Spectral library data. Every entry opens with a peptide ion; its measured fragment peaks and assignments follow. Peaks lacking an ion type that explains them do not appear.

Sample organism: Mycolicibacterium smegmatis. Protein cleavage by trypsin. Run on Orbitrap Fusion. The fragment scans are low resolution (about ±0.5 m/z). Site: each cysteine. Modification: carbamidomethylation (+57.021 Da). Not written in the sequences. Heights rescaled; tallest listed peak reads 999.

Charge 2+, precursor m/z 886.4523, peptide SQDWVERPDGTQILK
[129.10, 896] = y1-18;[147.14, 669] = y1;[159.05, 361] = immonium W;[216.16, 599] = b2;[243.11, 202] = y2-17;[260.12, 999] = y2
[314.23, 201] = b3-17;[331.09, 435] = b3;[373.39, 263] = y3;[489.17, 186] = a4;[517.14, 173] = b4;[659.53, 281] = y6
[700.38, 307] = b12^2;[854.51, 248] = y8-17;[901.33, 243] = b7;[1255.73, 189] = y11
Certainty: near certain, 99%

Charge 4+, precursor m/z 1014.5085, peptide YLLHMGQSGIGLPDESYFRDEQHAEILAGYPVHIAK
[129.15, 75] = y1-18;[136.12, 149] = immonium Y;[249.12, 134] = a2;[277.18, 121] = b2;[314.14, 75] = y3-17;[468.29, 198] = y4
[469.34, 73] = y4 iso1;[527.29, 144] = b4;[579.41, 107] = b11^2;[658.34, 135] = b5;[664.45, 373] = y6;[665.47, 103] = y6 iso1
[827.61, 118] = y7;[884.50, 267] = y8;[885.57, 191] = y8 iso1;[892.43, 238] = b23^3;[916.19, 441] = b24^3;[955.63, 294] = y9
[959.12, 999] = b25^3;[987.46, 328] = b9;[996.89, 357] = b26^3;[1034.54, 111] = b27^3;[1058.15, 146] = b28^3;[1068.66, 213] = y10
[1157.63, 192] = b11;[1158.75, 144] = b11 iso1;[1181.72, 102] = y11;[1222.85, 150] = y21^2 or y33^3
Certainty: near certain, 99%

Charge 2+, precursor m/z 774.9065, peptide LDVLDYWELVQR
[136.11, 101] = immonium Y;[157.14, 45] = y1-18;[159.09, 114] = immonium W;[175.17, 303] = y1;[201.15, 270] = a2;[229.17, 684] = b2
[286.18, 112] = y2-17;[300.15, 94] = a3;[303.21, 220] = y2;[328.16, 578] = b3;[402.24, 239] = y3;[413.39, 70] = a4
[441.39, 48] = b4;[498.36, 40] = y4-17;[515.35, 384] = y4;[516.38, 65] = y4 iso1;[626.32, 46] = y5-18;[644.42, 338] = y5
[645.38, 41] = y5 iso1;[701.48, 44] = b6-18;[813.38, 42] = y6-17;[830.46, 732] = y6;[831.40, 184] = y6 iso1;[993.52, 803] = y7
[994.54, 264] = y7 iso1;[1091.57, 44] = y8-17;[1108.60, 999] = y8;[1109.56, 306] = y8 iso1;[1221.63, 530] = y9;[1222.64, 165] = y9 iso1
[1320.78, 121] = y10
Certainty: near certain, 99%

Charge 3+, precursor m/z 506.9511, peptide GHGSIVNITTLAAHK
[147.10, 235] = y1;[167.12, 260] = a2;[170.07, 238] = b4^2;[178.06, 245] = y3^2 or b2-17;[195.15, 789] = b2;[252.15, 200] = b3
[284.18, 786] = y2;[339.15, 306] = b4;[355.20, 452] = y3;[426.31, 518] = y4;[434.20, 291] = b5-18;[452.28, 757] = b5
[453.35, 210] = b5 iso1;[539.34, 462] = y5;[551.29, 488] = b6;[640.39, 816] = y6;[665.41, 999] = b7;[666.34, 394] = b7 iso1
[741.43, 756] = y7;[778.47, 242] = b8
Certainty: near certain, 99%

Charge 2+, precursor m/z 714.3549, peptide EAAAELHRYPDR
[175.06, 286] = y1;[201.14, 273] = b2;[254.16, 999] = b3-18;[343.18, 182] = b4;[585.41, 995] = b6;[878.40, 100] = b8
Certainty: near certain, 99%